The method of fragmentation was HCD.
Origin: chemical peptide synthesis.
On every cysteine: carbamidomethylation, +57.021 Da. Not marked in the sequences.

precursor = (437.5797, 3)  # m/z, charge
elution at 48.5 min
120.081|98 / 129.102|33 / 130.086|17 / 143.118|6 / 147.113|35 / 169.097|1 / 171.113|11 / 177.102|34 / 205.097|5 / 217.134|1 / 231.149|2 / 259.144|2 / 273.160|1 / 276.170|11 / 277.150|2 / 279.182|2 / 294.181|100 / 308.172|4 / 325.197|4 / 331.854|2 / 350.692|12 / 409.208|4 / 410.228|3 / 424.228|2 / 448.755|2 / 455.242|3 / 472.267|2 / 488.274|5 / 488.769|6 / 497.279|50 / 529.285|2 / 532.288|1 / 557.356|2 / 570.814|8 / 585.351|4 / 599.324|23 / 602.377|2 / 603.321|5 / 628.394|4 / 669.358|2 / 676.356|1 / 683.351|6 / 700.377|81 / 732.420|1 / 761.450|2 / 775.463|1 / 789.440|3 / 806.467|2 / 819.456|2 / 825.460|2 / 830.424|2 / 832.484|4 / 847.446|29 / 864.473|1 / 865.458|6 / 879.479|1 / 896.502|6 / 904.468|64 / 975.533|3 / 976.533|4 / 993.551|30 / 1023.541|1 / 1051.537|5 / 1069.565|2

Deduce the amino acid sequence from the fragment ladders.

The 3+ precursor ion, m/z 437.5797, has neutral mass 1309.717 Da.

y series from the C-terminal end, starting value H2O + H+ (19.018):
y1 147.113: +128.095 = K
y2 294.181: +147.068 = F
y3 409.208: +115.027 = D
y5 669.358: +260.150 = a gap consistent with F + L/I
y6 825.460: +156.102 = R
y7 896.502: +71.042 = A
y8 993.551: +97.049 = P
From the last y ion to the whole peptide (MH+): 317.17 = a gap that this step does not resolve

In the b series, reading runs from the N-terminus and begins at a proton (1.007):
b2 171.113: +170.106 = a gap consistent with A + V, or G + L/I
b 789.440: +618.327 = a gap that this step does not resolve

Given the precursor mass, the b ion at 171.113 and the y ion at 993.551 break bonds that are 147.07 apart: F
Given the precursor mass, the b ion at 789.440 and the y ion at 669.358 break bonds that are 147.07 apart: F
Given the precursor mass, the b ion at 789.440 and the y ion at 409.208 break bonds that are 113.08 apart: L/I

Reading, N- to C-terminus: <gap 170.106>FPARFLDFK (unresolved stretches are given as masses). Mass does not tell L from I, so L stands for either.

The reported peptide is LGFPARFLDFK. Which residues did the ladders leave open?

170.106: LG, 170.106 by calculation
Total: 1309.718 Da calculated, 1309.717 Da from the precursor.

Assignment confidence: confident, 99%
Annotated peaks:
120.081,immonium F
129.102,y1-H2O
130.086,y1-NH3
143.118,a2
147.113,y1
169.097,internal PA
171.113,b2
177.102,internal GF-CO
205.097,internal GF
276.170,y2-H2O
294.181,y2
325.197,internal PAR
331.854,y8+++
409.208,y3
448.755,y7++
472.267,internal FPAR
488.274,y8-H2O++
488.769,y8-NH3++
497.279,y8++
532.288,internal RFLD
570.814,y9++
585.351,internal PARFL
599.324,y10++
669.358,y5
700.377,internal PARFLD
761.450,a7
789.440,b7
825.460,y6
879.479,y7-NH3
896.502,y7
975.533,y8-H2O
976.533,y8-NH3
993.551,y8